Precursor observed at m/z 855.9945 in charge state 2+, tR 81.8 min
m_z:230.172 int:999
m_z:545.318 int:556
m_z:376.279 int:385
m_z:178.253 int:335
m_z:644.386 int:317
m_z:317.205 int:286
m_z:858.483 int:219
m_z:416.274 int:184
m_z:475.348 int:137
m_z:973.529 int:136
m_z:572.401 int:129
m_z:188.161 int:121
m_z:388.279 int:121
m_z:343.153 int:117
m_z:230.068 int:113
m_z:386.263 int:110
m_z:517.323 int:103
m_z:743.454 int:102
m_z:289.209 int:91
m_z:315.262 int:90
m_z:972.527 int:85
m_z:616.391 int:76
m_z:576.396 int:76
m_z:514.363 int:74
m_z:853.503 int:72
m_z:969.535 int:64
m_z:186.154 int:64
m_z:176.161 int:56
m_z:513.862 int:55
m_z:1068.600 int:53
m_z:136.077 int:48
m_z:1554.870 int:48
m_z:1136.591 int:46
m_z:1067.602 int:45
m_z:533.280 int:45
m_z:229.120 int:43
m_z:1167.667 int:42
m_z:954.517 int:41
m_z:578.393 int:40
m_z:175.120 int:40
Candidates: {"[TMT6plex]-SVEVVDNYTVK[TMT6plex]": "99%"}
Chemical formula: C71[13C]8H129N15[15N]2O24
Intensity explained: 70%
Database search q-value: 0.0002
Measured neutral mass: 1709.974 Da
Order taken from the database: none
Annotation:
y1 +K[TMT6plex] 376.279
y2 +V 475.348
y3 +T 576.396
y5 +NY 853.503
y7 +VD 1067.602
b1 +[TMT6plex]-S 317.205
b2 +V 416.274
b3 +E 545.318
b4 +V 644.386
b5 +V 743.454
b6 +D 858.483
b7 +N 972.527
b7-H2O 954.517
a1 289.209
a2 388.279
a3 517.323
a4 616.391
int VE 229.120
immonium Y 136.077
tag ion 230.172
y7+i 1068.600

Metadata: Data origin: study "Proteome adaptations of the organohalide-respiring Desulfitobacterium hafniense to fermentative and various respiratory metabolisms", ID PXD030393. Organism of origin: Desulfitobacterium hafniense DCB-2. The sample: strain: DCB-2; material: cells; extract: OFF-Gel peptide fraction; fraction: 01. Digest: trypsin. Data were collected with HCD fragmentation on Orbitrap Fusion Lumos.